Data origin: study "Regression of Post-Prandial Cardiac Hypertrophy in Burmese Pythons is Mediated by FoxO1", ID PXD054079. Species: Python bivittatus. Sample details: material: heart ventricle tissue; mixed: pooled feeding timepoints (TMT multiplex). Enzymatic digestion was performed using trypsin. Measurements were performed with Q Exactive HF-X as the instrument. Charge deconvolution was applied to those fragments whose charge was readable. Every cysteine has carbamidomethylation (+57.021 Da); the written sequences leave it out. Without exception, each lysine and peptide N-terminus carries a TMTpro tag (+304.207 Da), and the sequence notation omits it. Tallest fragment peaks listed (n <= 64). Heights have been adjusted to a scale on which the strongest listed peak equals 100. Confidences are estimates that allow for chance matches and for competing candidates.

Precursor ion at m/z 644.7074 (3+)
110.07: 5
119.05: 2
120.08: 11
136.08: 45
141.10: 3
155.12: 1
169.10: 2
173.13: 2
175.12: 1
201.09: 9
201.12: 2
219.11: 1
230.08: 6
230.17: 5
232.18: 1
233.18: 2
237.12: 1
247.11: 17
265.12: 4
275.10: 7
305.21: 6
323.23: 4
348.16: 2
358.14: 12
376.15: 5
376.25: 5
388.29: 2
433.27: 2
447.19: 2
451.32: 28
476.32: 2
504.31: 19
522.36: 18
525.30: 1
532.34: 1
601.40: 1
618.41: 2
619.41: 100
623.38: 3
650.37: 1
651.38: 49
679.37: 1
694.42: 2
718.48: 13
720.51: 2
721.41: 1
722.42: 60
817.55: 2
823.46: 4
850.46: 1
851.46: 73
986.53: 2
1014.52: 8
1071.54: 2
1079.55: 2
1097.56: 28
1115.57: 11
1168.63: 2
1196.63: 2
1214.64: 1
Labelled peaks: [(451.32, "y1"), (522.36, "y2"), (619.41, "y3"), (718.48, "y4"), (817.55, "y5"), (376.25, "b1"), (433.27, "b2"), (504.31, "b3"), (651.38, "b4"), (722.42, "b5"), (851.46, "b6"), (1014.52, "b7"), (1115.57, "b8"), (1214.64, "b9"), (601.40, "y3-H2O"), (1097.56, "b8-H2O"), (1196.63, "b9-H2O"), (476.32, "a3"), (623.38, "a4"), (694.42, "a5"), (823.46, "a6"), (986.53, "a7"), (141.10, "internal-PA-CO"), (169.10, "internal-PA"), (173.13, "internal-TV-CO"), (201.09, "internal-AE"), (201.12, "internal-TV"), (219.11, "internal-AF"), (237.12, "internal-YT-CO"), (247.11, "internal-YT-H2O"), (265.12, "internal-YT"), (348.16, "internal-FAE"), (120.08, "immonium F"), (136.08, "immonium Y"), (305.21, "intact tag")]
Rank 1: AGAFAEYTVVPAK
Confidence in the match: confident, 99%
Modified residues: only the fixed ones
Elemental formula: C78[13C]14H144N16[15N]4O24
Share of listed intensity explained: 88%
Backbone bonds with an ion: 12 of 12
Protein match: 15-oxoprostaglandin 13-reductase (ZADH2, A0A9F2NB00)
Residues: 162-174